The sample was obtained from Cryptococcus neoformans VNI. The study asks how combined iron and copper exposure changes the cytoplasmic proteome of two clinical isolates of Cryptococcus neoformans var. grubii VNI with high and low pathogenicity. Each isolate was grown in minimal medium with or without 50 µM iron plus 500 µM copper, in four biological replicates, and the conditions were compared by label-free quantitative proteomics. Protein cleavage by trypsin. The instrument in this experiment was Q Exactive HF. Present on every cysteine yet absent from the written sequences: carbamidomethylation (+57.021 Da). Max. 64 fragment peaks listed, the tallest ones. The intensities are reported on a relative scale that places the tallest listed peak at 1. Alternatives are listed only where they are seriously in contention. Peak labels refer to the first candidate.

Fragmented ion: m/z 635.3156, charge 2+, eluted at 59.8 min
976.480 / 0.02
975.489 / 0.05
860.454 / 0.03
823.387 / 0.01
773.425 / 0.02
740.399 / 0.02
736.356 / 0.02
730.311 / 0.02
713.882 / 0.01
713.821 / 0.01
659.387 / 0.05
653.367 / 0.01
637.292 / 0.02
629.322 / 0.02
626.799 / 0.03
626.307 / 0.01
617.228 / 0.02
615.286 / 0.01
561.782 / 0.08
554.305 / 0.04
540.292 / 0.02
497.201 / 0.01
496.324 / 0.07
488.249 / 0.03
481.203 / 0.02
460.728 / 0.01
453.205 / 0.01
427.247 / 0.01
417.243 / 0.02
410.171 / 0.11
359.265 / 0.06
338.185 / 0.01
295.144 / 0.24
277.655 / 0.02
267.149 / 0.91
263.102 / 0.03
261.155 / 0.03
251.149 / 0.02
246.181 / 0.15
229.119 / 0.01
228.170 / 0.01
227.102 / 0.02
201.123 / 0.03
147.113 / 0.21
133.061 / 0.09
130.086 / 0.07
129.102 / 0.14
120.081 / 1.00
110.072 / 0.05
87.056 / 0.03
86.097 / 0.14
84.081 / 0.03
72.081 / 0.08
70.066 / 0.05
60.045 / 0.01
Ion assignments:
- y1, 147.113
- y2, 246.181
- y3, 359.265
- y4, 496.324
- y5, 659.387
- y6, 773.425
- y7, 860.454
- y8, 975.489
- y8++, 488.249
- y9++, 561.782
- b2, 295.144
- b3, 410.171
- b4, 497.201
- y1-H2O, 129.102
- y1-NH3, 130.086
- y2-H2O, 228.170
- a2, 267.149
- precursor-H2O++, 626.307
- precursor-NH3++, 626.799
- HI internal, 251.149
- FD internal, 263.102
- imm(S), 60.045
- imm(V), 72.081
- imm(K-NH3), 84.081
- imm(L/I), 86.097
- imm(N), 87.056
- imm(H), 110.072
- imm(F), 120.081
Possible peptides:
#1 FFDSNYHIVK (0.99)
Modifications: none; Theoretical neutral mass: 1268.6190 Da; Precursor mass error: -1.8 ppm; Cleavages seen: 9 of 9; Protein's organism: Cryptococcus neoformans; Stretches of unproven order: none